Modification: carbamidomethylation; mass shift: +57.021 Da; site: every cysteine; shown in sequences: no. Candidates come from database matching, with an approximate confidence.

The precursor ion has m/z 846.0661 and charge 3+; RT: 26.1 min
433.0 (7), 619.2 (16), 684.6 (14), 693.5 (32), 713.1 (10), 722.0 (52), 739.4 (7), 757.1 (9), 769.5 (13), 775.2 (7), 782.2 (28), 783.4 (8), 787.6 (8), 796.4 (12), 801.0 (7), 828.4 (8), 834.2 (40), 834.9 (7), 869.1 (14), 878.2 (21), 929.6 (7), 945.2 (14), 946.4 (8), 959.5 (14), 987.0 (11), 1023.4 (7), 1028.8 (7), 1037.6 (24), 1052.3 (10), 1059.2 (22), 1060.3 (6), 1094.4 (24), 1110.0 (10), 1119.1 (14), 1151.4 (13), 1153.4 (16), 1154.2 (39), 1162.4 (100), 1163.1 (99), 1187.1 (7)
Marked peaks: 433.0 -> y4, 619.2 -> y5, 684.6 -> y11-NH3++ or y11-H2O++, 693.5 -> y11++, 722.0 -> y12++, 739.4 -> b14++, 757.1 -> y13++, 775.2 -> y20+++, 782.2 -> y6, 783.4 -> y6 13C, 796.4 -> b15++, 801.0 -> y14++, 878.2 -> b16++, 929.6 -> y16++, 945.2 -> y7, 946.4 -> y7 13C, 959.5 -> b17++, 987.0 -> y17++, 1023.4 -> b9, 1037.6 -> y18++, 1052.3 -> b18++, 1059.2 -> y8, 1060.3 -> y8 13C, 1094.4 -> b10, 1110.0 -> b19++ or y19-H2O++, 1119.1 -> y19++, 1151.4 -> b11, 1153.4 -> y20-H2O++, 1162.4 -> y20++
Rank 1: LVSYTDKESAGPTQNYYWDNGK - 0.99
PTMs: none; Formula: C113H162N28O39; Explained intensity: 68%; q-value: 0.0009; From protein: Prophage P1 protein 2, mitogenic factor, cell surface lipoprotein (lp_0625, F9UL89); Order not fixed by the main ion series: L1-V2, K7-E8, P12-Q14, D19-K22

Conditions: The biological source of the sample is Lactiplantibacillus plantarum WCFS1. Sample details: strain: WCFS1; material: culture supernatant proteins; medium: chemically defined medium; extract: TCA precipitation, SDS-PAGE gel slices; genotype: lgt deletion mutant; fraction: gel slice 5. The protein sample was treated with trypsin for digestion. Data were collected with CID fragmentation on LTQ Orbitrap. Fragment masses are of low resolution, good to about 0.5 m/z.